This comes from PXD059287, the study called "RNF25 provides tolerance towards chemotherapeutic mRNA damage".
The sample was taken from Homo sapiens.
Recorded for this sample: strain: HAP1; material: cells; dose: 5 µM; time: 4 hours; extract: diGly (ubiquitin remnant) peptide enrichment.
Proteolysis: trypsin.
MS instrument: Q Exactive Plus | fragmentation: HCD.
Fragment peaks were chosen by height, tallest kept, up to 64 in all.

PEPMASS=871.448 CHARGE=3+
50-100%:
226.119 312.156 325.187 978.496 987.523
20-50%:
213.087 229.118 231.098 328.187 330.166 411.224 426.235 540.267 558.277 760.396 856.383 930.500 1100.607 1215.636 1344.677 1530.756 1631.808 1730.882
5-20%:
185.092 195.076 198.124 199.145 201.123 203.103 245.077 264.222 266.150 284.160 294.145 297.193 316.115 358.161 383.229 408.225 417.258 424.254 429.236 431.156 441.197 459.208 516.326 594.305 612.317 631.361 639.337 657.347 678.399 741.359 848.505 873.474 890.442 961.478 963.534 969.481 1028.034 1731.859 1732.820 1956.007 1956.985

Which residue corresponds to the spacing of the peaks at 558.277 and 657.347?
That is a gap of 99.070, so it matches valine (V) (residue mass 99.068).

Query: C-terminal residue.
R = arginine.

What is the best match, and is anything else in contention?
- ETVVEVPQVTWEDIGGLEDVK[+114.0429]R, 0.99

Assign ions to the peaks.
198.12 = internal-PQ-CO; 199.15 = internal-VV; 201.12 = internal-TV; 203.10 = a(2); 213.09 = b(2)-H2O; 226.12 = internal-PQ; 229.12 = internal-VE; 231.10 = b(2); 245.08 = internal-ED; 312.16 = b(3)-H2O; 325.19 = internal-VPQ; 328.19 = internal-VVE; 330.17 = b(3); 358.16 = internal-EDI; 411.22 = b(4)-H2O; 417.26 = y(2); 424.25 = internal-VPQV; 426.24 = internal-PQVT; 429.24 = b(4); 431.16 = internal-WED; 516.33 = y(3); 540.27 = b(5)-H2O; 558.28 = b(5); 612.32 = internal-PQVTW; 639.34 = b(6)-H2O; 657.35 = b(6); 741.36 = internal-PQVTWE; 760.40 = y(5); 873.47 = y(6); 930.50 = y(7); 978.50 = y(16) 2+; 987.52 = y(8); 1028.03 = y(17) 2+; 1100.61 = y(9); 1215.64 = y(10); 1344.68 = y(11); 1530.76 = y(12); 1631.81 = y(13); 1730.88 = y(14)

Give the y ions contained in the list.
y2, y3, y5, y6, y7, y8, y9, y10, y11, y12, y13, y14, y16 and y17.

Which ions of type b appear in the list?
b2, b3, b4, b5 and b6.

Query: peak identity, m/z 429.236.
m/z 429.236 is identified as b(4), representing the first 4 residues (ETVV), charge 1+.

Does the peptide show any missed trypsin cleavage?
No.